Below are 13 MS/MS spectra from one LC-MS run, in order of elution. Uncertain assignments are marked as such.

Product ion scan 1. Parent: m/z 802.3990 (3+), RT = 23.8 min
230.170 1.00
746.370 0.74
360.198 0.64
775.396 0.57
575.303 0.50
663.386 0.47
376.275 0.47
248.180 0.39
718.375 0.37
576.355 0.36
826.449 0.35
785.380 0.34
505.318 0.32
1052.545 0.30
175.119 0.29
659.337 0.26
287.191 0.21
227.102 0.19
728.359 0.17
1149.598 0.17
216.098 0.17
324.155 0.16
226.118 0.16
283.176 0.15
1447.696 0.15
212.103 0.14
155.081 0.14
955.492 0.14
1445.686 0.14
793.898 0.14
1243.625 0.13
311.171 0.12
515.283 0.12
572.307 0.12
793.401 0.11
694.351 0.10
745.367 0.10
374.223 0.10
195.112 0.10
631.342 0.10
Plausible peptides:
1. [TMT6plex]-GPMGSSGAPGNNGAAGQPGQPGRPG (confidence 80%)
Ions assigned: y_2-H2O 155.081, int. SGA 216.098, int. GAP 226.118, intact tag 230.170, b_1 287.191, b_3 515.283, b_4 572.307, a_5 631.342, b_5 659.337, a_6 718.375, b_6-H2O 728.359, b_6 746.370, b_7-H2O 785.380

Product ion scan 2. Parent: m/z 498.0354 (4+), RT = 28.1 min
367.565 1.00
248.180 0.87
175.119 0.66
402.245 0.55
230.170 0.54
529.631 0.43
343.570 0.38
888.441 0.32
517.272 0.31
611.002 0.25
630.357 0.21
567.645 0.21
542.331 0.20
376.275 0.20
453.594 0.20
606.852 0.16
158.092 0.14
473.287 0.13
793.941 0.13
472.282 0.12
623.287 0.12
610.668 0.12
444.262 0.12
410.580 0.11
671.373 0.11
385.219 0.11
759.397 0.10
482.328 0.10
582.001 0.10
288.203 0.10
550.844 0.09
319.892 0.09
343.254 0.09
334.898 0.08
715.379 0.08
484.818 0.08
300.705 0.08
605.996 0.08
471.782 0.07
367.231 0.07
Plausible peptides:
1. [TMT6plex]-LREK[TMT6plex]DEEIDNIR picked at isotope +1 (confidence 99%)
Theoretical neutral mass: 1987.1104 Da
Protein: Paramyosin (A0A286QYA2)
Location: 498-509
Stretches of unproven order: R2-D5
Ions assigned: y_1-NH3 158.092, y_1 175.119, intact tag 230.170, y_2 288.203, b_1 343.254, b_5+++ 367.565, y_3-NH3 385.219, y_3 402.245, b_6+++ 410.580, b_7+++ 453.594, b_2-NH3 482.328, b_4-NH3++ 484.818, y_4 517.272, b_9+++ 529.631, b_5-NH3++ 542.331, b_5++ 550.844, b_10+++ 567.645, b_6-NH3++ 606.852, y_5 630.357, b_7-NH3++ 671.373, y_6 759.397, b_9++ 793.941, y_7 888.441

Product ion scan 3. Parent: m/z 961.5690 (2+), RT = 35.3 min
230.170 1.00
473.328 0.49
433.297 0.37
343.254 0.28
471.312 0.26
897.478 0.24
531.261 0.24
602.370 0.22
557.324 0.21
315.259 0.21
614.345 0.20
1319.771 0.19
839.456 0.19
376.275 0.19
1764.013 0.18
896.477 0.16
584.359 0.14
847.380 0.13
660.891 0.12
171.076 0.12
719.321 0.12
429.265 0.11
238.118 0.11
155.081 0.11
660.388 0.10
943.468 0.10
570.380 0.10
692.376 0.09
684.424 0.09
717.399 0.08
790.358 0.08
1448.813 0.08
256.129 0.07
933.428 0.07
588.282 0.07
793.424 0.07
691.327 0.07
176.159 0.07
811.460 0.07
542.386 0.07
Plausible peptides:
1. [TMT6plex]-IQVNYK[TMT6plex]DEPK[TMT6plex] picked at isotope +1 (confidence 99%)
Theoretical neutral mass: 1920.1289 Da
Protein: Heat shock protein 70 (Q2MJK5)
Location: 102-111
Stretches of unproven order: Y5-K6
Ions assigned: intact tag 230.170, a_1 315.259, b_1 343.254, y_1 376.275, b_2 471.312, y_2 473.328, a_3 542.386, b_3 570.380, y_3-H2O 584.359, y_3 602.370, b_7++ 660.388, b_7++ 13C 660.891, b_4 684.424, y_4 717.399, b_7 1319.771, b_8 1448.813

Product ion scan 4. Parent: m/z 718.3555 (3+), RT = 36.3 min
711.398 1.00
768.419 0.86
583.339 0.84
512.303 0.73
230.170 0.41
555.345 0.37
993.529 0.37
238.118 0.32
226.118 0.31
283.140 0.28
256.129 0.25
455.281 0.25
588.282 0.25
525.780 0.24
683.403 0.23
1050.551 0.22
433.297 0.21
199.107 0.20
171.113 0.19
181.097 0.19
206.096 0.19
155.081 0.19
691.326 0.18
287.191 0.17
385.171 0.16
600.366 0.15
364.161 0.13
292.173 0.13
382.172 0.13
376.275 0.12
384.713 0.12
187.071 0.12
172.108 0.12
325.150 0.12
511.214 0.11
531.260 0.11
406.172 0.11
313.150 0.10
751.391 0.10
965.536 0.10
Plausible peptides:
1. [TMT6plex]-GPAGAQGPQGPTGLSGPTGEMG (confidence 90%)
Theoretical neutral mass: 2152.0422 Da
Protein: Type I collagen (A0A3G1ZIU1)
Location: 739-760
Stretches of unproven order: P2-A3, P8-Q9, P11-G22
Ions assigned: int. GP 155.081, int. GL 171.113, int. PT-H2O 181.097, int. GE 187.071, int. PT 199.107, int. PQ 226.118, intact tag 230.170, int. GPT-H2O 238.118, int. GPT 256.129, int. QGP 283.140, b_1 287.191, int. GPTG 313.150, int. PTGE 385.171, b_3 455.281, b_4 512.303, a_5 555.345, b_5 583.339, a_6 683.403, b_6 711.398, b_7-NH3 751.391, b_7 768.419, a_9 965.536, b_9 993.529, b_10 1050.551

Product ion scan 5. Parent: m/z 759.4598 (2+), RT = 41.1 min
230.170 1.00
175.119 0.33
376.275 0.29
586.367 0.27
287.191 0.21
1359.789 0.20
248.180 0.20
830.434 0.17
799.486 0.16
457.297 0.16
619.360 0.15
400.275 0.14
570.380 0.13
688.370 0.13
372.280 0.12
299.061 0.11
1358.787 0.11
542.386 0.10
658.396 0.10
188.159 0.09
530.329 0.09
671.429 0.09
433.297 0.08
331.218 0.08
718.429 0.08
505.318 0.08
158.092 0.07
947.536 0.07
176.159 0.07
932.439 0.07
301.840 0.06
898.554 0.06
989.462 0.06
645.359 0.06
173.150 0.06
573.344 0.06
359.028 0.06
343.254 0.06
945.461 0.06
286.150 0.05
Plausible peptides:
1. [TMT6plex]-GLGLTQVNEK[TMT6plex] picked at isotope +1 (confidence 99%)
Theoretical neutral mass: 1515.9026 Da
Protein: Aquaporin 4.2-like protein (A0A7S4ZE72)
Location: 131-140
Stretches of unproven order: none
Ions assigned: intact tag 230.170, b_1 287.191, a_2 372.280, y_1 376.275, b_2 400.275, b_3 457.297, y_2 505.318, a_4 542.386, b_4 570.380, y_3 619.360, b_5 671.429, y_4 718.429, b_6 799.486, b_7 898.554, y_6 947.536

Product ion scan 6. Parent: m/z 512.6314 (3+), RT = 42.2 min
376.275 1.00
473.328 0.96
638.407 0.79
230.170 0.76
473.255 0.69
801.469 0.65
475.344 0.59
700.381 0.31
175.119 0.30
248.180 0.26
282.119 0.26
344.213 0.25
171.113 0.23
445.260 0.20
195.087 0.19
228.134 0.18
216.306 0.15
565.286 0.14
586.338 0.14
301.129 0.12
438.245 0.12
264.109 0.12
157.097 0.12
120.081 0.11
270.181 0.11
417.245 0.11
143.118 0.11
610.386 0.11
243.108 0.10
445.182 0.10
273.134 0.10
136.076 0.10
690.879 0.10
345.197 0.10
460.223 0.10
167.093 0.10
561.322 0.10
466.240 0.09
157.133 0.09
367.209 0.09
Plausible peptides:
1. LGVALSGHYYVK[TMT6plex] (confidence 99%)
Theoretical neutral mass: 1534.8711 Da
Protein: Hemocyanin type 1 (A0A7R6RYX0)
Location: 386-397
Stretches of unproven order: L1-G2, A4-H8
Ions assigned: immonium Y 136.076, a_2 143.118, b_2 171.113, int. GVA 228.134, intact tag 230.170, int. SGH-H2O 264.109, b_3 270.181, int. SGH 282.119, y_1 376.275, int. SGHY 445.182, y_2 475.344, y_3 638.407, y_4 801.469

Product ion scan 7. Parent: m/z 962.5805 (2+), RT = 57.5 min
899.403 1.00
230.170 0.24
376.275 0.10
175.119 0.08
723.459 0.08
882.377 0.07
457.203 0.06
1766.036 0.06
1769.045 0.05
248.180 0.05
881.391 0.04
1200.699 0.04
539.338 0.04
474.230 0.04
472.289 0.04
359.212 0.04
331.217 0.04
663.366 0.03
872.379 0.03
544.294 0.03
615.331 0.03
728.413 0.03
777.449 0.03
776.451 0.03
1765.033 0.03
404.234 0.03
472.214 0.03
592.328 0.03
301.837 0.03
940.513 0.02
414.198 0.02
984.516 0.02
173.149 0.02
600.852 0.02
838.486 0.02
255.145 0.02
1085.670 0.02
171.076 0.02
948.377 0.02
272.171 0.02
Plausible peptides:
1. [TMT6plex]-EANAIK[TMT6plex]DALYK[TMT6plex] picked at isotope +1 (confidence 99%)
Theoretical neutral mass: 1922.1445 Da
Protein: Hemocyanin type 1 (A0A7R6RYX0)
Location: 2942-2952
Stretches of unproven order: A2-N3, A8-L9
Ions assigned: intact tag 230.170, a_1 331.217, b_1 359.212, y_1 376.275, y_2 539.338, b_3 544.294, b_7++ 600.852, b_4 615.331, y_4 723.459, b_5 728.413, y_5 838.486, b_6 1085.670, b_7 1200.699

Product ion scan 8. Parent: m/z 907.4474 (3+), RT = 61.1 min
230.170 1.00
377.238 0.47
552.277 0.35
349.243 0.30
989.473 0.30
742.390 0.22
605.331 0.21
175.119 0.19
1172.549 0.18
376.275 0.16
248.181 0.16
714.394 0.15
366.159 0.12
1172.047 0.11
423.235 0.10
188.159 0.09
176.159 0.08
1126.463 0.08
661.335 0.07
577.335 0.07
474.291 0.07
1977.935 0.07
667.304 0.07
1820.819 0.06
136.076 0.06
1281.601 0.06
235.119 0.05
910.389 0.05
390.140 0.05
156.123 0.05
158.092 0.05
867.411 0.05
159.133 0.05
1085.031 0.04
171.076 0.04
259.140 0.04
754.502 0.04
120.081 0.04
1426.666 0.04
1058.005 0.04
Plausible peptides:
1. [TMT6plex]-FPMHPFSYK[TMT6plex]SENEDEFTR picked at isotope +1 (confidence 99%)
Theoretical neutral mass: 2718.3154 Da
Protein: Hemocyanin type 1 (A0A7R6RYX0)
Location: 3162-3179
Stretches of unproven order: P5-F6, S7-K9, S10-E11, N12-E13, F16-T17
Ions assigned: immonium F 120.081, immonium Y 136.076, y_1-NH3 158.092, y_1 175.119, intact tag 230.170, int. HP 235.119, y_2-NH3 259.140, a_1 349.243, int. PMH 366.159, b_1 377.238, y_3 423.235, b_2 474.291, y_4 552.277, a_3 577.335, b_3 605.331, y_5 667.304, a_4 714.394, b_4 742.390, y_12++ 867.411, y_7 910.389, y_14++ 989.473, y_15++ 1058.005, y_9 1126.463, y_17++ 1172.047, y_17++ 13C 1172.549, y_14 1977.935

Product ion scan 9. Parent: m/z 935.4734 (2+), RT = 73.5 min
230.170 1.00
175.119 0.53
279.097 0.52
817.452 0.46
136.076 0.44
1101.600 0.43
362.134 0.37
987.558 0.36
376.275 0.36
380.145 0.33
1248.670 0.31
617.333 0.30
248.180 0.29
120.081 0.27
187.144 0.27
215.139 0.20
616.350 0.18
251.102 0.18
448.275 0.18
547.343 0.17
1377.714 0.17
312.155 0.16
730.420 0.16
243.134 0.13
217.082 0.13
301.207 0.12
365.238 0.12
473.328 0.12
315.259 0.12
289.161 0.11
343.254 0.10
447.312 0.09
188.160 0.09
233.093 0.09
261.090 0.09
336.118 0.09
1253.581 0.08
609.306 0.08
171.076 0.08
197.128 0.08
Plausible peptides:
1. YDTLEFNGLSISQLNR (confidence 99%)
Theoretical neutral mass: 1868.9268 Da
Protein: Hemocyanin type 1 (A0A7R6RYX0)
Location: 1133-1148
Stretches of unproven order: Y1-D2, G8-L9, S12-L14
Ions assigned: immonium F 120.081, immonium Y 136.076, y_1 175.119, int. TL-CO 187.144, int. TL-H2O 197.128, int. TL 215.139, int. DT 217.082, int. LE 243.134, a_2 251.102, b_2-H2O 261.090, b_2 279.097, y_2 289.161, b_3-H2O 362.134, b_3 380.145, y_5 617.333, y_6 730.420, y_7 817.452, y_9 987.558, y_10 1101.600, y_11 1248.670, y_12 1377.714

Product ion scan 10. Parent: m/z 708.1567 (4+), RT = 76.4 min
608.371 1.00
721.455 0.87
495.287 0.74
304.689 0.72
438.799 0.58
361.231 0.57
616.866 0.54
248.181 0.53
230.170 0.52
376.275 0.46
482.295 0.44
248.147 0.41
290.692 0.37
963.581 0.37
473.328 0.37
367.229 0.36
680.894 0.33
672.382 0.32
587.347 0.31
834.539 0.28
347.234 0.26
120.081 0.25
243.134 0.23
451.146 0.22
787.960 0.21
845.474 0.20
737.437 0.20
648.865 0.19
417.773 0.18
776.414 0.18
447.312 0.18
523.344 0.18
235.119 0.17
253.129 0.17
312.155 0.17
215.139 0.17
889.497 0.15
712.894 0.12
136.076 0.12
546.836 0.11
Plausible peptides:
1. [TMT6plex]-HLQIM[Oxidation]YEINHRFLQEVRK[TMT6plex] picked at isotope +1 (confidence 30%)
Ions assigned: immonium F 120.081, immonium Y 136.076, intact tag 230.170, b_3++ 304.689, b_4++ 361.231, b_1 367.229, y_1 376.275, b_3 608.371, b_4 721.455

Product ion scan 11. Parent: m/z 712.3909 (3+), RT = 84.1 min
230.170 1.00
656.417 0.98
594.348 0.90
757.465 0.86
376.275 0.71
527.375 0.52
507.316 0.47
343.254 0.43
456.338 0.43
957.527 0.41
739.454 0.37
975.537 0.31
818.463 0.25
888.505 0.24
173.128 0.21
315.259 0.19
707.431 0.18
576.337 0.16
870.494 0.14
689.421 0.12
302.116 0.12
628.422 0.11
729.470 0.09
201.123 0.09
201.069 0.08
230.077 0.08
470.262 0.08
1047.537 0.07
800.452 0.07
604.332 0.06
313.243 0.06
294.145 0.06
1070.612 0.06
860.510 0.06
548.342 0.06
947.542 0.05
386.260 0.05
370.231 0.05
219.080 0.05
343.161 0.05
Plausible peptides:
1. [TMT6plex]-ILAETMSINDQ[Ammonia-loss]LSMK[TMT6plex] (confidence 55%)
2. [TMT6plex]-ILAETMSIN[Ammonia-loss]DQLSMK[TMT6plex] (confidence 20%)
Ions assigned (top candidate): int. SI-CO 173.128, int. MS-H2O 201.069, int. SI 201.123, int. MS 219.080, int. ND 230.077, intact tag 230.170, a_1 315.259, int. IND 343.161, b_1 343.254, y_1 376.275, b_2 456.338, y_2 507.316, b_3 527.375, y_3-H2O 576.337, y_3 594.348, a_4 628.422, b_4 656.417, y_4-H2O 689.421, y_4 707.431, a_5 729.470, b_5-H2O 739.454, b_5 757.465, y_5-H2O 800.452, y_5 818.463, a_6 860.510, b_6-H2O 870.494, b_6 888.505, a_7 947.542, b_7-H2O 957.527, b_7 975.537, y_7 1047.537, b_8-H2O 1070.612

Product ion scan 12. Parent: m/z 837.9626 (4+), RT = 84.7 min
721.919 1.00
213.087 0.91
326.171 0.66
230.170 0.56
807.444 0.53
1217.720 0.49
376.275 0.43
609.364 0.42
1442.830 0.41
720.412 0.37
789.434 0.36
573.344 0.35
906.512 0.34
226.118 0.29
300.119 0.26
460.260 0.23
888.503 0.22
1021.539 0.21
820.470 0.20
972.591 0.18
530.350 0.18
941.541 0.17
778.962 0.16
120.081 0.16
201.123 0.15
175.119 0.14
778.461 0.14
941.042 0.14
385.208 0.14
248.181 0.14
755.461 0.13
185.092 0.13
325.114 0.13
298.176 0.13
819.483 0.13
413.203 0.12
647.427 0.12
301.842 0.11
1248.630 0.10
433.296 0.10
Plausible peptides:
1. [TMT6plex]-TELFSVN[Deamidated]GTSLSPDILPQPTVAYRPGK[TMT6plex] picked at isotope +2 (confidence 90%)
Theoretical neutral mass: 3345.8226 Da
Protein: Hemocyanin type 1 (A0A7R6RYX0)
Location: 398-424
Stretches of unproven order: T1-E2, G8-S12, P13-I15, P17-Q18, P19-R24
Ions assigned: immonium F 120.081, int. SP 185.092, int. SL 201.123, int. PD 213.087, int. PQ 226.118, intact tag 230.170, int. LSP 298.176, int. SPD 300.119, int. PDI 326.171, y_1 376.275, int. SLSP 385.208, int. LSPD 413.203, y_2 433.296, b_2 460.260, y_3 530.350, b_3 573.344, y_9++ 609.364, b_4 720.412, y_11++ 721.919, y_12++ 778.461, y_12++ 13C 778.962, b_5-H2O 789.434, b_5 807.444, b_6-H2O 888.503, b_6 906.512, y_15++ 941.042, y_15++ 13C 941.541, b_7 1021.539, y_9 1217.720, b_10-H2O 1248.630, y_11 1442.830

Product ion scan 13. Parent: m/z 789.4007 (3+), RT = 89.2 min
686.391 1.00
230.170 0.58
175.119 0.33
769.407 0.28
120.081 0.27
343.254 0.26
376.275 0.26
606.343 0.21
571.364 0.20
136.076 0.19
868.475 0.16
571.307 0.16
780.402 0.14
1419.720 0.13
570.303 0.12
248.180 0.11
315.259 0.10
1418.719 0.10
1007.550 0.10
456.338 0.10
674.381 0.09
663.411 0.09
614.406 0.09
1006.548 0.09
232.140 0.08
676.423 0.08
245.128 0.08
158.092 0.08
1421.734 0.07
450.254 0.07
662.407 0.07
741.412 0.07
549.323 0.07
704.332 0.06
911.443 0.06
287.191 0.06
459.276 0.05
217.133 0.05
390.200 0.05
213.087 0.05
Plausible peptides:
1. [TMT6plex]-AGTFYVLGGETEMPFVFDR picked at isotope +1 (confidence 90%)
Theoretical neutral mass: 2364.1663 Da
Protein: Hemocyanin type 1 (A0A7R6RYX0)
Location: 1601-1619
Stretches of unproven order: A1-T3, L7-E12, P14-D18
Ions assigned: immonium F 120.081, immonium Y 136.076, y_1-NH3 158.092, y_1 175.119, intact tag 230.170, b_3 459.276, b_4 606.343, a_5 741.412, b_5 769.407, y_6 780.402, b_6 868.475, y_7 911.443

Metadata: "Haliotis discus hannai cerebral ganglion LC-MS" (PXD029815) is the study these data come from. The sample under study is from Haliotis discus hannai. Digested with trypsin. For these measurements the instrument was LTQ FT and fragmentation was done by HCD.